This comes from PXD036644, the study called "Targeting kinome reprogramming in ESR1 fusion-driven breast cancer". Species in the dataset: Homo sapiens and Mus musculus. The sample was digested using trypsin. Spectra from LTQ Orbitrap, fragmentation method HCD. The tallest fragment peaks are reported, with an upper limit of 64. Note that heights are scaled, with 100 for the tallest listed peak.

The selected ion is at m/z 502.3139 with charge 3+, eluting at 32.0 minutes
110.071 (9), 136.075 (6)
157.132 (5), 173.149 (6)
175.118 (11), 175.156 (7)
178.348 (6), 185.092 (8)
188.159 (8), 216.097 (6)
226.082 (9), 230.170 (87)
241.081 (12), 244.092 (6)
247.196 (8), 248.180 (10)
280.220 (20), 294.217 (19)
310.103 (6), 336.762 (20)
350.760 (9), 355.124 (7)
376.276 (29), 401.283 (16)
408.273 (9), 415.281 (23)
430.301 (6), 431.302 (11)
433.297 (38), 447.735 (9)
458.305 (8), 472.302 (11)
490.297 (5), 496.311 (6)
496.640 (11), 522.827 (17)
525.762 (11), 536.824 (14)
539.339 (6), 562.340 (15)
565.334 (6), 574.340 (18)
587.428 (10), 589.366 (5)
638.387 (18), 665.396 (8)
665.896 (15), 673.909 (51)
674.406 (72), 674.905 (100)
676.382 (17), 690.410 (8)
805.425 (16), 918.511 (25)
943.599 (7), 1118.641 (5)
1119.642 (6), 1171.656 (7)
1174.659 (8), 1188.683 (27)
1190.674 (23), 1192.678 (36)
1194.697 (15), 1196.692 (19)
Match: [TMT6plex]-K[TMT6plex]LENEGK[TMT6plex]
Assignment confidence: likely
Other contenders: [TMT6plex]-K[TMT6plex]IDQEGK[TMT6plex] [long shot]
Assignments (first sequence): 376.276 is y1+ | 433.297 is y2+ | 562.340 is y3+ | 676.382 is y4+ | 805.425 is y5+ | 918.511 is y6+ | 587.428 is b1+ | 294.217 is b1++ | 350.760 is b2++ | 415.281 is b3++ | 943.599 is b4+ | 472.302 is b4++ | 536.824 is b5++ | 565.334 is b6++ | 496.311 is parent-H2O+++ | 496.640 is parent-NH3+++ | 230.170 is intact tag